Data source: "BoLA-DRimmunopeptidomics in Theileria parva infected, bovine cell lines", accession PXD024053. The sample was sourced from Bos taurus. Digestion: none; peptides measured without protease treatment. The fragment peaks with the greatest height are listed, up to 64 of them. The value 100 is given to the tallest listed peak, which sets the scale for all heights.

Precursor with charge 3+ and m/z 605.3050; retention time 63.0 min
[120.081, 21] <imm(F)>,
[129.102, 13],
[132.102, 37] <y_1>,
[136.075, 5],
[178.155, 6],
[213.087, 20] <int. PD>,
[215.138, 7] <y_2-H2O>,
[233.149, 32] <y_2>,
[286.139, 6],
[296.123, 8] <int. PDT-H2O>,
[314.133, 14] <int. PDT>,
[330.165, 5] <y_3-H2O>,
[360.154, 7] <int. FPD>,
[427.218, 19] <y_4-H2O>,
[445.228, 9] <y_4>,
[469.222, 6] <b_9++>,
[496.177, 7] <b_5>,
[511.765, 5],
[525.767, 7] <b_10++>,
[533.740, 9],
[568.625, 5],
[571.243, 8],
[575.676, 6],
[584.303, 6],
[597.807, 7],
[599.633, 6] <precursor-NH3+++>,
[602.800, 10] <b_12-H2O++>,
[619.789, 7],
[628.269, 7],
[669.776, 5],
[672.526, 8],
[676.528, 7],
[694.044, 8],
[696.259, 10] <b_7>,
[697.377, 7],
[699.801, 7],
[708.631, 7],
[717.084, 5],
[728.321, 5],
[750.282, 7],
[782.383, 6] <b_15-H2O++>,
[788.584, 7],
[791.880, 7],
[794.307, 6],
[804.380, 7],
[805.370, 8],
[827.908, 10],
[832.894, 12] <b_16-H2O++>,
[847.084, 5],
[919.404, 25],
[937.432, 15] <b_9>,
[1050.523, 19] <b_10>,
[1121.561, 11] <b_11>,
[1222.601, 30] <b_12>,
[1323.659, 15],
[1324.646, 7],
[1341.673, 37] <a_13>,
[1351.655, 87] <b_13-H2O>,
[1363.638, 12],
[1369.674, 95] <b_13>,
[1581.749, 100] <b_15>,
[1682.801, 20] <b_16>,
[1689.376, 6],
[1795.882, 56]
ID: GDDAHEAKLIATFPDTL
P(correct): 99%
Chemical formula: C80H124N20O28; Precursor error: +2.1 ppm; Intensity explained: 67%; Bond coverage: 9 of 16; Taxon: Bos taurus; Order taken from the database: G1-H5, E6-A7, K8-L9, P14-D15